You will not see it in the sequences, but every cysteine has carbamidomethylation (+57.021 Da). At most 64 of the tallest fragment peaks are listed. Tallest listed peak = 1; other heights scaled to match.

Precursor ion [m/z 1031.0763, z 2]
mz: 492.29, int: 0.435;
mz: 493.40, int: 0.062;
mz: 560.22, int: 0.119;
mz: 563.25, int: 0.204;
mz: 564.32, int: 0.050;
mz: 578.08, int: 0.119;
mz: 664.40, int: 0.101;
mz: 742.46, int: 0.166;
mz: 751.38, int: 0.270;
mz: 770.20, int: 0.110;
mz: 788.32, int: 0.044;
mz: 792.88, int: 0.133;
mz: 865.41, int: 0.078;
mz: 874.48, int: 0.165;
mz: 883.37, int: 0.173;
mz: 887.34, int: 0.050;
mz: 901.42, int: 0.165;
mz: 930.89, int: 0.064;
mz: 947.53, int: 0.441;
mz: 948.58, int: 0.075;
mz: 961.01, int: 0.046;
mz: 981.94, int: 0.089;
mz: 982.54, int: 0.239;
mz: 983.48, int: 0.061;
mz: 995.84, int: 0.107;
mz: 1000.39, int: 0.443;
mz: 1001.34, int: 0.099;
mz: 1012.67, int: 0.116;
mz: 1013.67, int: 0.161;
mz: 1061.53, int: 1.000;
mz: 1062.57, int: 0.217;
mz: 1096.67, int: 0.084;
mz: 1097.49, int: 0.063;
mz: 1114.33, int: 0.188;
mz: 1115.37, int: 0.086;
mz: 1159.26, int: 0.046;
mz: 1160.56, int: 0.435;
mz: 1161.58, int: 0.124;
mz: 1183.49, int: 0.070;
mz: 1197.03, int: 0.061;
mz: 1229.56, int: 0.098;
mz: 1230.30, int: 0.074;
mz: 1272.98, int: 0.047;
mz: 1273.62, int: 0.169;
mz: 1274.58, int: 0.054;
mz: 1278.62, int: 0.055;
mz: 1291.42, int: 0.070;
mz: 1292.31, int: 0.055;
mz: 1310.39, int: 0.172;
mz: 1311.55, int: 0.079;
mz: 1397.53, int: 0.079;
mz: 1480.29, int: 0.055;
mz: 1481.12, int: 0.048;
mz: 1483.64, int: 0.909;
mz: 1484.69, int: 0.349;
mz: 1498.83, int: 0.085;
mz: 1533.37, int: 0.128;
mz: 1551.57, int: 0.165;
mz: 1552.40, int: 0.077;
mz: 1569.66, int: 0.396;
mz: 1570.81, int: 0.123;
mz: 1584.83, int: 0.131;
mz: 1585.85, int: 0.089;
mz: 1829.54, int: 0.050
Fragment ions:
492.29	y4
563.25	y5 +A
664.40	y6 +T
751.38	y7 +S
947.53	y9 +PV
1061.53	y10 +N
1160.56	y11 +V
1273.62	y12 +L
1483.64	y14 +PL
742.46	y14²⁺
1584.83	y15 +T
792.88	y15²⁺
874.48	y16²⁺ +Y
930.89	y17²⁺ +I
578.08	b5
788.32	b7 +PL
901.42	b8 +L
1000.39	b9 +V
1397.53	b13
1498.83	b14 +T
1569.66	b15 +A
865.41	y16-H2O²⁺
560.22	b5-H2O
770.20	b7-H2O
883.37	b8-H2O
982.54	b9-H2O
1096.67	b10-H2O
493.40	y4 M+1
564.32	y5 M+1
948.58	y9 M+1
983.48	b9-H2O M+1
1001.34	b9 M+1
1062.57	y10 M+1
1161.58	y11 M+1
1274.58	y12 M+1
1484.69	y14 M+1
1570.81	b15 M+1
1585.85	y15 M+1
Interpretation: SLIYTPLLVNPVSTAPYGR
P(correct): 0.99
Mods: none | Formula: C96H153N23O27 | Explained intensity: 78% | Bonds covered: 12 of 18 | Residues whose order the peaks leave open: S1-L2, P6-L7, P11-V12, P16-R19

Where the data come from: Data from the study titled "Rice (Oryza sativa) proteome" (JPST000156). Taxonomy: Oryza sativa. The proteins were cleaved with trypsin. MS/MS acquired on LTQ Orbitrap. Fragment masses are of low resolution, good to about 0.5 m/z.